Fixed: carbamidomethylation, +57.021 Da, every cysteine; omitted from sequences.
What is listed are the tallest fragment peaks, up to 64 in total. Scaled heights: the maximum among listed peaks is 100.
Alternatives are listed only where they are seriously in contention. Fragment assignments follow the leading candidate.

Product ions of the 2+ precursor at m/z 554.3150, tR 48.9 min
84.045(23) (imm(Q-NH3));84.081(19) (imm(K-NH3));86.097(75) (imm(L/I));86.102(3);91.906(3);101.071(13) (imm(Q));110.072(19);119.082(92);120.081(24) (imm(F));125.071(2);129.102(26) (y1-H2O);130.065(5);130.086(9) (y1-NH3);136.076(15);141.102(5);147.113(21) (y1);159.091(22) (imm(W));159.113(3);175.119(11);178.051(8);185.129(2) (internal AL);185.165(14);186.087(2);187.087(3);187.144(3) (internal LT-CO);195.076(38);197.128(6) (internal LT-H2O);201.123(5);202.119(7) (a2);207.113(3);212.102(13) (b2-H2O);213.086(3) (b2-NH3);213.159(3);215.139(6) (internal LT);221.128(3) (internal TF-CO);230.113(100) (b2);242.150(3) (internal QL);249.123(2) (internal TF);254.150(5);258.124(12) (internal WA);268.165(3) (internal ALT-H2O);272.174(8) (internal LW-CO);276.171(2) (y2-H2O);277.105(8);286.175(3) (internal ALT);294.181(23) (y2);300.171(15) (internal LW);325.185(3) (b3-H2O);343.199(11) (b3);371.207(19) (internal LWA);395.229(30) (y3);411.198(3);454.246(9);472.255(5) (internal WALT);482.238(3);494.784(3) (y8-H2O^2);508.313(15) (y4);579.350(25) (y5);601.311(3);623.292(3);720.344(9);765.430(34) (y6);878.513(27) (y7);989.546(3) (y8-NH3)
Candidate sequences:
#1 TQLWALTFK 99%
Theoretical neutral mass: 1106.6124 Da
Precursor mass error: +2.7 ppm
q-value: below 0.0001
Protein: Mediator of RNA polymerase II transcription subunit 23 (MED23, Q9ULK4)
Residues: 112-120
Protein's organism: Homo sapiens
Observed mass: 1106.615 Da
Residues whose order the peaks leave open: T1-Q2

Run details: Sampled organism(s): Homo sapiens. Paclitaxel-arrested 293T cells lysed, anti-FLAG immunoprecipitation, SDS-PAGE, in-gel tryptic digestion; nano-LC C18 120 min gradient, Q Exactive HF-X DDA, ion trap CID MS/MS; Sequest HT/Proteome Discoverer and SAINT scoring. The sample: strain: HEK293T; material: cells; treatment: paclitaxel (mitotic arrest); time: mitosis; medium: DMEM with 10% fetal bovine serum; extract: anti-FLAG immunoprecipitation, in-gel digest. Proteolysis was carried out with trypsin. Method used for fragmentation: HCD.